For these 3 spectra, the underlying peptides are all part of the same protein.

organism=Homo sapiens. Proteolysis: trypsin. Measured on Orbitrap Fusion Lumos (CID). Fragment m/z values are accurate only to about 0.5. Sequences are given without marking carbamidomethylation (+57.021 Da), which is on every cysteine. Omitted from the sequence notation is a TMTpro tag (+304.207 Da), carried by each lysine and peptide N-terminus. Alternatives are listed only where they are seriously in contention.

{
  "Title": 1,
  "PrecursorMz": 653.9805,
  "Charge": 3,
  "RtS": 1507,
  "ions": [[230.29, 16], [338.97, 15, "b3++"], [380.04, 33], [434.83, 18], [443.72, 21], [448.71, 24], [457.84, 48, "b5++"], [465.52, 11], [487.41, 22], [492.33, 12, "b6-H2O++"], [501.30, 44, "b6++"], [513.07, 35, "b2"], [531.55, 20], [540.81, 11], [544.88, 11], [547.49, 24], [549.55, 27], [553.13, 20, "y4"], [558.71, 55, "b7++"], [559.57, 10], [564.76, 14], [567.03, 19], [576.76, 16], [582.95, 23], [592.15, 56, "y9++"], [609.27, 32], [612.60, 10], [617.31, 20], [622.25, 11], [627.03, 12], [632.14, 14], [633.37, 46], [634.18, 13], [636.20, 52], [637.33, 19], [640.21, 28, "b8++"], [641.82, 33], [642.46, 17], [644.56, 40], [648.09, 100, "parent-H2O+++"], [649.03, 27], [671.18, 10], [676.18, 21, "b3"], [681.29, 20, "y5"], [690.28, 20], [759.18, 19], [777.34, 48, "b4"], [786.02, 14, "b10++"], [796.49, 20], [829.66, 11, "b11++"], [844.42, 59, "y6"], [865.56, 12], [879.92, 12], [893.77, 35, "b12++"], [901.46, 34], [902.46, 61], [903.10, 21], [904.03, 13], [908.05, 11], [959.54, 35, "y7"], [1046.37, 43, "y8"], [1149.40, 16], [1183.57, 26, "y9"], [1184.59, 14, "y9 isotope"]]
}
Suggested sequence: AHYTHSDYQYSQR [99%]

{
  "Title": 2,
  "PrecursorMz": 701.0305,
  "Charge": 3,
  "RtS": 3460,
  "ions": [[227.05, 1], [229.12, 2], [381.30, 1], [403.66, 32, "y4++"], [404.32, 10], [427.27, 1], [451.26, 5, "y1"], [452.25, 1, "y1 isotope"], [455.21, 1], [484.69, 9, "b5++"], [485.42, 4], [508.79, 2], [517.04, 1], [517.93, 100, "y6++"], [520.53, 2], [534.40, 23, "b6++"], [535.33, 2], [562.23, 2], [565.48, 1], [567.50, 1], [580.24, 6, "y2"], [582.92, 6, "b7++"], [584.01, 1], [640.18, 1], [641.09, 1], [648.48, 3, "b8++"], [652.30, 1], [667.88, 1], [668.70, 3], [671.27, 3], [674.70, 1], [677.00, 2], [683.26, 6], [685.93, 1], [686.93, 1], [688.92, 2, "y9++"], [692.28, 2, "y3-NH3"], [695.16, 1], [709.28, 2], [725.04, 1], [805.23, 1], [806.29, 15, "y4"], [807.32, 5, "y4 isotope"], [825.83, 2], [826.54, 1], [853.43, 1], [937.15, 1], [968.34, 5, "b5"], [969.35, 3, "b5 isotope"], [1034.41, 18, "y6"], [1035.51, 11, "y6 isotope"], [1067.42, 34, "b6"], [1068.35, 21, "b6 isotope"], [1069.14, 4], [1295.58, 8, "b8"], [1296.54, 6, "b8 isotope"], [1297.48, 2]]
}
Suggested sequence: EQYQDVPMPEEK [99%]

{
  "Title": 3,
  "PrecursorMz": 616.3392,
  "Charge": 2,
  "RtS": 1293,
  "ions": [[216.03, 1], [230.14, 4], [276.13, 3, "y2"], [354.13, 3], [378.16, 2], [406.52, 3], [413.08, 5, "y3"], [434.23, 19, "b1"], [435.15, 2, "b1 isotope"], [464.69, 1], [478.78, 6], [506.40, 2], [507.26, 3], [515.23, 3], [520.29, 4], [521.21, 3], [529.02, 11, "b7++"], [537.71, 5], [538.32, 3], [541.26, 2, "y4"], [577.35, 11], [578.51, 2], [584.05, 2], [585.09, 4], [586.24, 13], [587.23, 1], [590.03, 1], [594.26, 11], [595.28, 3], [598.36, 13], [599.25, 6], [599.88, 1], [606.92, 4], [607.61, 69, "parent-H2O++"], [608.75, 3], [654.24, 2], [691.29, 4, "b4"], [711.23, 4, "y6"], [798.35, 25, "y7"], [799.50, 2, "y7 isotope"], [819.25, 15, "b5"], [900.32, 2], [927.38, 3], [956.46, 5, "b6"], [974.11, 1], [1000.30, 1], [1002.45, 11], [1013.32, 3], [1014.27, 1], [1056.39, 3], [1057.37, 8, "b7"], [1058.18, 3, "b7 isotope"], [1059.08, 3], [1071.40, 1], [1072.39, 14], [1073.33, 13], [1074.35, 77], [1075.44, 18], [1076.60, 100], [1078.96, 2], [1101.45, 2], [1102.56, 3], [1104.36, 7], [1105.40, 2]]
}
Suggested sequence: ESGLQHTR [99%]

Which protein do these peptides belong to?
Plakophilin-2 (PKP2, Q99959).

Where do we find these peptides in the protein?
AHYTHSDYQYSQR (159-171), EQYQDVPMPEEK (657-668), ESGLQHTR (728-735).

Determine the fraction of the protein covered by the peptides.
33 of 881 amino acid residues (4%).